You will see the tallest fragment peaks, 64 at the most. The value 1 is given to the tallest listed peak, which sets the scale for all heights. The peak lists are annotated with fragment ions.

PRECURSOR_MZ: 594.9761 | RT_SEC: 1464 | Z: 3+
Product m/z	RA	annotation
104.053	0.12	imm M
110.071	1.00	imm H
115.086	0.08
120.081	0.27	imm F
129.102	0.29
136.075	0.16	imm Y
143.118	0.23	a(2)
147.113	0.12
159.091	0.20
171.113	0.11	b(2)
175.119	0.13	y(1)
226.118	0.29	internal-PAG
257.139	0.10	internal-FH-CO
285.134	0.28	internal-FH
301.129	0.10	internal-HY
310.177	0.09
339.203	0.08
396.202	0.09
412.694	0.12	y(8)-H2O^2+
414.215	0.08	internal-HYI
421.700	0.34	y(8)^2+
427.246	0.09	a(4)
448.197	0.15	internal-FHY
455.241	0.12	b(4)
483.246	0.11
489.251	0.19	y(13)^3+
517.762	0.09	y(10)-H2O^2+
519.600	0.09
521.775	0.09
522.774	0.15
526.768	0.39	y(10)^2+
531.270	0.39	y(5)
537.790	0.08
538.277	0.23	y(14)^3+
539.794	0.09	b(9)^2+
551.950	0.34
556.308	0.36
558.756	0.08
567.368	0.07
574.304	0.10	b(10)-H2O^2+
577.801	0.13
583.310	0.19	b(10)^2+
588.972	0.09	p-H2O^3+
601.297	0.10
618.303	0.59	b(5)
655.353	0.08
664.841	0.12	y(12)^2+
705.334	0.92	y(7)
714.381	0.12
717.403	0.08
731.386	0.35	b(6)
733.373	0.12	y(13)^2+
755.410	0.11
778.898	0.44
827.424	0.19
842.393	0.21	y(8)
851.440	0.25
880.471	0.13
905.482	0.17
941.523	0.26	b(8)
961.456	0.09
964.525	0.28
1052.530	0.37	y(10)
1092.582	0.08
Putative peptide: AVFHYIPLHSSPAGMR, probability 99%
Modified residues: none
Elemental formula: C82H123N23O20S
Monoisotopic mass: 1781.9035 Da
Mass error: +1.6 ppm
Explained intensity: 65%
Backbone bonds with an ion: 10 of 15
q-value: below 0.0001
Precursor neutral mass: 1781.906 Da
Order not fixed by the main ion series: A1-V2, P7-L8, P12-M15

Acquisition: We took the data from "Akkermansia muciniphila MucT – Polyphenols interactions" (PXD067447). The sample material stems from Akkermansia muciniphila ATCC BAA-835. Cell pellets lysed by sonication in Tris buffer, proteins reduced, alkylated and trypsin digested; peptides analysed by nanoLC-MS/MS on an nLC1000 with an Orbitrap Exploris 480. Sample details: strain: MucT (ATCC BAA-835); material: cells; medium: basal medium; treatment: vehicle control; time: 21 h. The proteins underwent trypsin digestion. Spectra from Orbitrap Exploris 480, fragmentation method HCD.